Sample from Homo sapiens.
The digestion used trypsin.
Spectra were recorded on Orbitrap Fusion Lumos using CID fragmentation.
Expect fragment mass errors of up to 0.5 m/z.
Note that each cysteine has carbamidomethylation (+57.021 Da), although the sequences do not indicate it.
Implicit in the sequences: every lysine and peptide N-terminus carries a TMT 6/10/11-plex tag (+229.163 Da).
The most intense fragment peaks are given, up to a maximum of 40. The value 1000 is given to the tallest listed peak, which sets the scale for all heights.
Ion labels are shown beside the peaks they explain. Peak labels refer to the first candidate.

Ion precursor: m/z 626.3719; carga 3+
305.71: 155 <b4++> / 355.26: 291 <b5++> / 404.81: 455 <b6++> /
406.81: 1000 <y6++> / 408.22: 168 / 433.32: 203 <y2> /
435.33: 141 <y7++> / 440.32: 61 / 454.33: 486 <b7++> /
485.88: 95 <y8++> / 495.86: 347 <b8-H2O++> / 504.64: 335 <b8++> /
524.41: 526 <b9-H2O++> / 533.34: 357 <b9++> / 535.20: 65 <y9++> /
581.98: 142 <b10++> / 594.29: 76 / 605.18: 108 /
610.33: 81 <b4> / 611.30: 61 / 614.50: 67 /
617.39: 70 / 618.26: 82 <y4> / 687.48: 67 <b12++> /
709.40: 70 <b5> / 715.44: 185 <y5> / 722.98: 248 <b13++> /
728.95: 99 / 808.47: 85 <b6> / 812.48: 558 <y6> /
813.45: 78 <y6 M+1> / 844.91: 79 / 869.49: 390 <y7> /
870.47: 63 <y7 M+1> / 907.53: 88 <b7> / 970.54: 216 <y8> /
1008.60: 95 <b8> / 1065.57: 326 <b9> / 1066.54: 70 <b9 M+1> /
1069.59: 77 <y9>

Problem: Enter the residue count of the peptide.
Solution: It has 15 residues.

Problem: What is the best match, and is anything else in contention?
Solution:
1. SGVHVVVTGPPNAGK | confident, 99%

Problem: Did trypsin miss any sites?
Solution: None were missed.